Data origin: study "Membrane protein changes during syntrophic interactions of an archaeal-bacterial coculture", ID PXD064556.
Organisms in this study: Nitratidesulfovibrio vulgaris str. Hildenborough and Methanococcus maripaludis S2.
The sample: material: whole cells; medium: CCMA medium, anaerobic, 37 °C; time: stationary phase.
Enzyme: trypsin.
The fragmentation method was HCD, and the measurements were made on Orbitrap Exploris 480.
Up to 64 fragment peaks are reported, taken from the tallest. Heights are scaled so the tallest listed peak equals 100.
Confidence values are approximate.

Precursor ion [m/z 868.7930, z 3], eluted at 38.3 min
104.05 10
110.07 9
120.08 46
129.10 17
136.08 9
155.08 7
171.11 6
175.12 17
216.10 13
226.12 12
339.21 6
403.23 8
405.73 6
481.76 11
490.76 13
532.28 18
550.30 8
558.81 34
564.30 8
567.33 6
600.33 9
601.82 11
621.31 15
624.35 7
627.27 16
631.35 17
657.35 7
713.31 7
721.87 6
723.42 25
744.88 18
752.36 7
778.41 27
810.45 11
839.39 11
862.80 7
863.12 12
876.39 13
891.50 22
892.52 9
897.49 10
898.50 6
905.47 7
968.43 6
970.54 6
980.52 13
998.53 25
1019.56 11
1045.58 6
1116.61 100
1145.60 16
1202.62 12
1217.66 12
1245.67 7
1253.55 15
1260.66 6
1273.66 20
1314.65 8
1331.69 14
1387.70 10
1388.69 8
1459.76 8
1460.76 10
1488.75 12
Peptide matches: {"RPELAGVSSTFGANTPQLFVELDR": "confident, 99%"}
Modifications: none | Elemental formula: C115H182N32O37 | Calculated monoisotopic mass: 2603.3344 Da | Mass error: +8.7 ppm | Bond coverage: 18 of 23 | From protein: Multidrug resistance protein, putative (DVU_0061, Q72G02) | Protein positions: 706-729 | Organism: Nitratidesulfovibrio vulgaris | Observed mass: 2603.357 Da | Residues whose order the peaks leave open: R1-A5, L22-D23
Fragment assignments:
104.05 10 ?
110.07 9 ?
120.08 46 immonium F
129.10 17 ?
136.08 9 ?
155.08 7 ?
171.11 6 ?
175.12 17 y1
216.10 13 internal-NT
226.12 12 internal-PQ
339.21 6 internal-PQL
403.23 8 y3
405.73 6 b8(2+)
481.76 11 ?
490.76 13 b10-H2O(2+)
532.28 18 y4
550.30 8 b5-NH3
558.81 34 y9(2+)
564.30 8 b11-H2O(2+)
567.33 6 b5
600.33 9 y10-H2O(2+)
601.82 11 b12(2+)
621.31 15 ?
624.35 7 b6
627.27 16 ?
631.35 17 y5
657.35 7 y11-H2O(2+)
713.31 7 ?
721.87 6 y13-NH3(2+)
723.42 25 b7
744.88 18 b15(2+)
752.36 7 ?
778.41 27 y6
810.45 11 b8
839.39 11 ?
862.80 7 ?
863.12 12 precursor-NH3(3+)
876.39 13 ?
891.50 22 y7
892.52 9 ?
897.49 10 b9
898.50 6 ?
905.47 7 b18-NH3(2+)
968.43 6 ?
970.54 6 a10
980.52 13 b10-H2O
998.53 25 b10
1019.56 11 y8
1045.58 6 ?
1116.61 100 y9
1145.60 16 b11
1202.62 12 b12
1217.66 12 y10
1245.67 7 a13
1253.55 15 ?
1260.66 6 ?
1273.66 20 b13
1314.65 8 ?
1331.69 14 y11
1387.70 10 b14
1388.69 8 ?
1459.76 8 y13
1460.76 10 a15
1488.75 12 b15